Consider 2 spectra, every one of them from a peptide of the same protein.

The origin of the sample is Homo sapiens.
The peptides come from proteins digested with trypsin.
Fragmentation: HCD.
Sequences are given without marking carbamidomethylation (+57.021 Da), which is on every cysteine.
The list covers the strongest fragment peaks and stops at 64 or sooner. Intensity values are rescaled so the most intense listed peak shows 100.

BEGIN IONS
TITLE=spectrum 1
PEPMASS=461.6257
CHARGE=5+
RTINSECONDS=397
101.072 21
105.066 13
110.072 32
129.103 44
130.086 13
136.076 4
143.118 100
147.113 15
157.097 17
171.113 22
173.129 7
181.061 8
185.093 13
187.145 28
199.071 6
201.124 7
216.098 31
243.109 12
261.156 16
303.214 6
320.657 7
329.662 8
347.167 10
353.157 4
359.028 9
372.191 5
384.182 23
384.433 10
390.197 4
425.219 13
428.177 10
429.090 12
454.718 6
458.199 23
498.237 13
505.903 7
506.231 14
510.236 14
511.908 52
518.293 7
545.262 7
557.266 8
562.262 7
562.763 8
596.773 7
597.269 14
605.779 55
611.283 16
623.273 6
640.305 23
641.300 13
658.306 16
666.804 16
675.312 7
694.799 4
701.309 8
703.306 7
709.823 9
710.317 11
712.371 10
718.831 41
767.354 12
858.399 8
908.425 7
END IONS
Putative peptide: SQNQVTIPSQDQEHGHKENK
Confidence in the match: 99%
Other possibilities: none in contention
Ions assigned: 511.908 [y13+++]; 129.103 [y1-H2O]; 718.831 [y12++]; 110.072 [imm H]; 216.098 [b2]; 640.305 [b6-H2O]; 458.199 [b4]; 101.072 [imm Q]; 157.097 [PS-CO internal]; 261.156 [y2]; 666.804 [y11-NH3++]; 611.283 [y10++]; 147.113 [y1]; 425.219 [y7++]; 185.093 [PS internal]; 130.086 [y1-NH3]; 243.109 [QN internal]; 767.354 [y13++]; 710.317 [y12-NH3++]; 428.177 [PSQD internal]; 712.371 [y6]; 709.823 [y12-H2O++]; 557.266 [b5]; 545.262 [y9-NH3++]; 518.293 [y4]; 675.312 [y11++]; 173.129 [VT-CO internal]; 201.124 [VT internal]; 199.071 [b2-NH3]; 372.191 [y3-H2O]; 390.197 [y3]

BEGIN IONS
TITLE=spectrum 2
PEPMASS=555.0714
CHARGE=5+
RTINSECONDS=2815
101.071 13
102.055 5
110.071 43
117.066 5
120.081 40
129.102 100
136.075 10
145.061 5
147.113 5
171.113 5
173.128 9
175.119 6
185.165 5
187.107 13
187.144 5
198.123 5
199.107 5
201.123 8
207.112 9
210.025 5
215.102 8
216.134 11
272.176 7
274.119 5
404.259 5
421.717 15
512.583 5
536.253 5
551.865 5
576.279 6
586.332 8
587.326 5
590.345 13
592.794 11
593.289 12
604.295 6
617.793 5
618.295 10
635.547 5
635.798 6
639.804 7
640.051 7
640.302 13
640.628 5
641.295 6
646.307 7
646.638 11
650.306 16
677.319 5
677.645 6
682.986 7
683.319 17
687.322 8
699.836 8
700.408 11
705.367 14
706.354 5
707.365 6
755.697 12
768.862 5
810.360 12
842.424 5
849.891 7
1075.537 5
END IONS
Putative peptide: SKGSFSIQHTYHVDINDHDWTRK
Confidence in the match: 99%
Other possibilities: none in contention
Ions assigned: 129.102 [y1-H2O]; 110.071 [imm H]; 120.081 [imm F]; 650.306 [y10++]; 421.717 [y6++]; 705.367 [y5]; 590.345 [y4]; 187.107 [VD-CO internal]; 101.071 [imm Q]; 755.697 [y18+++]; 216.134 [b2]; 592.794 [y9++]; 646.638 [y15+++ isotope]; 136.075 [imm Y]; 173.128 [SI-CO internal]; 699.836 [y11++]; 201.123 [SI internal]; 215.102 [VD internal]; 646.307 [y15+++]; 576.279 [b6-H2O]; 707.365 [b7]; 641.295 [y10-H2O++]; 117.066 [GS-CO internal]; 147.113 [y1]; 512.583 [y12+++]; 536.253 [y8++]; 145.061 [GS internal]; 842.424 [y6]; 404.259 [y3]; 198.123 [b2-H2O]; 199.107 [b2-NH3]

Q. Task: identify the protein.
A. Semenogelin-2 (SEMG2, Q02383).

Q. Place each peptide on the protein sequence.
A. SKGSFSIQHTYHVDINDHDWTRK (59-81), SQNQVTIPSQDQEHGHKENK (446-465).

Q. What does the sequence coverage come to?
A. The sequence coverage is 43 of 582 residues, equal to 7%.